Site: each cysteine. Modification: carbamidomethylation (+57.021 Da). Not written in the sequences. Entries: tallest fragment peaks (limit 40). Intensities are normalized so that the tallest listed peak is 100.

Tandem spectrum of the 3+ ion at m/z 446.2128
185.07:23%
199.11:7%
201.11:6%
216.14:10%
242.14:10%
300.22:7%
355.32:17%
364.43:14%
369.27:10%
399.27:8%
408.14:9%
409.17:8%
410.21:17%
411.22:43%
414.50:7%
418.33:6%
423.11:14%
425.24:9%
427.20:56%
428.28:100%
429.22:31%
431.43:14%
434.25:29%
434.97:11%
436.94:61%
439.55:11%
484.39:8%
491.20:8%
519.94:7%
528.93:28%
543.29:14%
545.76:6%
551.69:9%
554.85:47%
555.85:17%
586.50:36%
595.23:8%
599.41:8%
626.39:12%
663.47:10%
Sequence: MR(+10.01)EAETYFNR(+10.01) - 0.90
Modifications: a heavy SILAC label on R2 and a heavy SILAC label on R10 | Elemental formula: C44[13C]12H85N9[15N]8O18S | Calculated monoisotopic mass: 1335.6145 Da | Share of listed intensity explained: 32% | Species: Staphylococcus aureus | Observed mass: 1335.617 Da
Annotation: 185.07 is y1 | 399.27 is a3 | 410.21 is b3-NH3 | 427.20 is b3 | 428.28 is y3-H2O | 429.22 is y3-H2O M+1 | 519.94 is b8 2+

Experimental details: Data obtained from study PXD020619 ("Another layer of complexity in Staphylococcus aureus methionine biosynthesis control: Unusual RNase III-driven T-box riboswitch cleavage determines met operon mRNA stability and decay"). Material from Staphylococcus aureus subsp. aureus str. Newman was analysed. The protein sample was treated with trypsin for digestion. The experiment used CID for fragmentation. The fragment scans are low resolution (about ±0.5 m/z).